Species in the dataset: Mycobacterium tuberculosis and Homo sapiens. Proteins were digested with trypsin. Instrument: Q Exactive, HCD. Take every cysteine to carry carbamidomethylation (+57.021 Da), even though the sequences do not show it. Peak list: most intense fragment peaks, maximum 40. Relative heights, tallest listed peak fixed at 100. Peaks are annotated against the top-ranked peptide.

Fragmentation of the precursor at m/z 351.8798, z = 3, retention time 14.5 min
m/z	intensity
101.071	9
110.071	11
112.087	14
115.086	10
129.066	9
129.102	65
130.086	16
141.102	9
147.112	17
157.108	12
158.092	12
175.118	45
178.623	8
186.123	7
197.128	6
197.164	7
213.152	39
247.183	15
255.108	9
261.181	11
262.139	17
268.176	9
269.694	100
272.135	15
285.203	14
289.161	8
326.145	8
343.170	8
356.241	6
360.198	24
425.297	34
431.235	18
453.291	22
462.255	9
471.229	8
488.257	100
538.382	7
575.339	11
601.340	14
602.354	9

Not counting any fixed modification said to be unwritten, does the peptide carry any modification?
No, nothing to report.

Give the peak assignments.
175.118 y1 +R | 289.161 y2 +N | 360.198 y3 +A | 431.235 y4 +A | 488.257 y5 +G | 601.340 y6 +L | 285.203 b2 +RK | 453.291 b4 +PA | 157.108 y1-H2O | 158.092 y1-NH3 | 272.135 y2-NH3 | 343.170 y3-NH3 | 471.229 y5-NH3 | 268.176 b2-NH3 | 425.297 a4 | 112.087 R-NH3 immonium

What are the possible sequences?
{"RKPALGAANR": "99%"}

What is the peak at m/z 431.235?
m/z 431.235: y4, the last 4 residues (AANR), charge 1+.

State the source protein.
Lactoperoxidase (LPO, P22079, Homo sapiens), residues 149 to 158.

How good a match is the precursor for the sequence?
The theoretical m/z is 351.8807, which gives an error of -2.6 ppm.